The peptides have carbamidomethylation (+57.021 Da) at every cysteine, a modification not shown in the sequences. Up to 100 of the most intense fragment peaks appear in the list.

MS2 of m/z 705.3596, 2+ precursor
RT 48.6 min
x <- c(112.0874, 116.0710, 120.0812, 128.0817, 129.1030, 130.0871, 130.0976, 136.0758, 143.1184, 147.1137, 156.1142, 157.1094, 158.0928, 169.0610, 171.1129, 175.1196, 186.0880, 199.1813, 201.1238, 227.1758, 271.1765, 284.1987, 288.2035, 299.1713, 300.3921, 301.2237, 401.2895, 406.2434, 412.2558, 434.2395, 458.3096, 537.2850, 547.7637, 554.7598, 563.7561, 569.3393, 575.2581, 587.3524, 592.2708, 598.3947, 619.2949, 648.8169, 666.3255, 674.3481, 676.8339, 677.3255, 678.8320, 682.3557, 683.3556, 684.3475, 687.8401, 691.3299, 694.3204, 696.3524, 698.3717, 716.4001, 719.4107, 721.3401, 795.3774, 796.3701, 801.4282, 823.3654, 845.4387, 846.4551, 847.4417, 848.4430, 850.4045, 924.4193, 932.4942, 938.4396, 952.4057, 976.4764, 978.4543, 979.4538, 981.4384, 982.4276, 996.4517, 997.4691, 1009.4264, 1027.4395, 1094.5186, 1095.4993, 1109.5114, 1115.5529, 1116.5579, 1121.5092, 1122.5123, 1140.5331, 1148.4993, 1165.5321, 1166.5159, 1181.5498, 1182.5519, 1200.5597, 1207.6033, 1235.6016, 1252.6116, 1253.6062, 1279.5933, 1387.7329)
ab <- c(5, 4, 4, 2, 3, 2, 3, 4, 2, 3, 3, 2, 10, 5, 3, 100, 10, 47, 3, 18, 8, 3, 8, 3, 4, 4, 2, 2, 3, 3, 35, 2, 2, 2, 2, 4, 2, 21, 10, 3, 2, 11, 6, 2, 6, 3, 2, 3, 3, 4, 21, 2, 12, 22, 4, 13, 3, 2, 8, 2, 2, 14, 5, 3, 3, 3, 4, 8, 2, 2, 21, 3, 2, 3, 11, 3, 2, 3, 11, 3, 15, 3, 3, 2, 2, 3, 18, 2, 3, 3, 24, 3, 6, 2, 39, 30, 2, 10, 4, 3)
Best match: no reliable match

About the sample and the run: Organism: Homo sapiens. Proteins were proteolysed with trypsin. Acquisition: HCD on Q Exactive.